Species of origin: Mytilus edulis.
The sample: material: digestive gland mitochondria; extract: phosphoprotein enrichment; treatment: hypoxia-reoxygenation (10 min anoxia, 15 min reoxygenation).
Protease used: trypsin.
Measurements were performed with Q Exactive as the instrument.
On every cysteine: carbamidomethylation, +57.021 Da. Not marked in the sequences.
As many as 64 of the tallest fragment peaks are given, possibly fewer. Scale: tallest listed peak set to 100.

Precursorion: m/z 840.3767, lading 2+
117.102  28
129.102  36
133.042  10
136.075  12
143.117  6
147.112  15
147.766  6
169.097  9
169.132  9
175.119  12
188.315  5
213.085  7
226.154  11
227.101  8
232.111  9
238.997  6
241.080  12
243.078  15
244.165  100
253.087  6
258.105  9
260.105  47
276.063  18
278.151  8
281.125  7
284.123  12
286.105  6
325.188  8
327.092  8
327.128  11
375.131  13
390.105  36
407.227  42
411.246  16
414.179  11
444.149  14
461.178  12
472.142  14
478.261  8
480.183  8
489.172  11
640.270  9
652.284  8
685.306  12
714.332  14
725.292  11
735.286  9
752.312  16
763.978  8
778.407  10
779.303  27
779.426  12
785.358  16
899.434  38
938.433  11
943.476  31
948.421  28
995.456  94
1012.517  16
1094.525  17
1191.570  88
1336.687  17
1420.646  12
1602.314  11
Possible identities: {"VCDNPVGCSNVAYPK": "almost certain"}
Modifications: only the fixed ones
Chemical formula: C70H110N20O24S2
Calculated monoisotopic mass: 1678.7443 Da
Precursor error: -3.3 ppm
Matched intensity: 57%
Bonds covered: 11 of 14
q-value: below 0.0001
Explained peaks:
244.165 → y2
995.456 → y9
1191.570 → y11
260.105 → b2
407.227 → y3
129.102 → y1-H2O
390.105 → int. CDN
276.063 → int. CD
1094.525 → y10
147.112 → y1
472.142 → b4-NH3
375.131 → b3
461.178 → a4
136.075 → immonium Y
1420.646 → y13
489.172 → b4
327.128 → int. DNP
938.433 → y8
414.179 → int. PVGC
226.154 → y2-H2O
725.292 → b7-NH3
778.407 → y7
133.042 → immonium C(cam)
232.111 → a2
478.261 → y4